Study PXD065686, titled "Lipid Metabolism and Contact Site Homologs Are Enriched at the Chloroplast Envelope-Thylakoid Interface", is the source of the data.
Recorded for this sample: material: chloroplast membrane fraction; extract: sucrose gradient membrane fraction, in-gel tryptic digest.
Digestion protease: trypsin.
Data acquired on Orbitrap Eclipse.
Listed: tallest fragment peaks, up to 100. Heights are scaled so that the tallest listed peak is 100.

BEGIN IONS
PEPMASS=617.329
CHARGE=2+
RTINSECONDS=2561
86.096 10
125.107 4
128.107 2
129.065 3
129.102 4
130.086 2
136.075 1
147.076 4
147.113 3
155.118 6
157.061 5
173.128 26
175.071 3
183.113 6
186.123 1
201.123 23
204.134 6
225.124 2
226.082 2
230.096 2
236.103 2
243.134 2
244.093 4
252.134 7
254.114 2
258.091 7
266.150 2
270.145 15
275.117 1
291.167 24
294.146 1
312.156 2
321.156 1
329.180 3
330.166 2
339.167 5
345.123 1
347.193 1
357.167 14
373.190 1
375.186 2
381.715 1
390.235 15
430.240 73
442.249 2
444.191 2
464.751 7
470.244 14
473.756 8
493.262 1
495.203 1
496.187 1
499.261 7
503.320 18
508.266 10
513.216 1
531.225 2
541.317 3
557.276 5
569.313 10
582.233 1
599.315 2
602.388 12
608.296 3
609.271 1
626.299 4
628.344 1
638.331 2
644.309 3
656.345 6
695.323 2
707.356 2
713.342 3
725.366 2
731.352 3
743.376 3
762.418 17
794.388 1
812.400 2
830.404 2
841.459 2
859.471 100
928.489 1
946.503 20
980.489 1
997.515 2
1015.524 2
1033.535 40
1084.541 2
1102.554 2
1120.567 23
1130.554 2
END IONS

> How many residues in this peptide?
A total of 12 residues.

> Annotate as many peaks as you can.
86.096 [imm. L/I], 129.102 [y1-H2O], 130.086 [y1-NH3], 147.076 [SS-CO internal], 147.113 [y1], 157.061 [SS-H2O internal], 173.128 [a2], 175.071 [SS internal], 183.113 [b2-H2O], 186.123 [y2-H2O], 201.123 [b2], 204.134 [y2], 230.096 [PC(cam)-CO internal], 258.091 [PC(cam) internal], 270.145 [b3-H2O], 291.167 [y3], 345.123 [SPC(cam) internal], 347.193 [a4], 373.190 [C(cam)VL internal], 375.186 [b4], 381.715 [y7 2+], 390.235 [y4], 430.240 [y8 2+], 444.191 [SPC(cam)V internal], 464.751 [y9-H2O 2+], 470.244 [PC(cam)VL internal], 473.756 [y9 2+], 503.320 [y5], 508.266 [y10-H2O 2+], 569.313 [PC(cam)VLV internal], 602.388 [y6], 656.345 [PC(cam)VLVS internal], 762.418 [y7], 841.459 [y8-H2O], 859.471 [y8], 928.489 [y9-H2O], 946.503 [y9], 1015.524 [y10-H2O], 1033.535 [y10], 1102.554 [y11-H2O], 1120.567 [y11]

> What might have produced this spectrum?
LSSSPC(cam)VLVSGK
Confidence: 0.99
Not ruled out: n/a

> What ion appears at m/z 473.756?
m/z 473.756 is identified as y9 2+, representing the last 9 residues (SPCVLVSGK), charge 2+.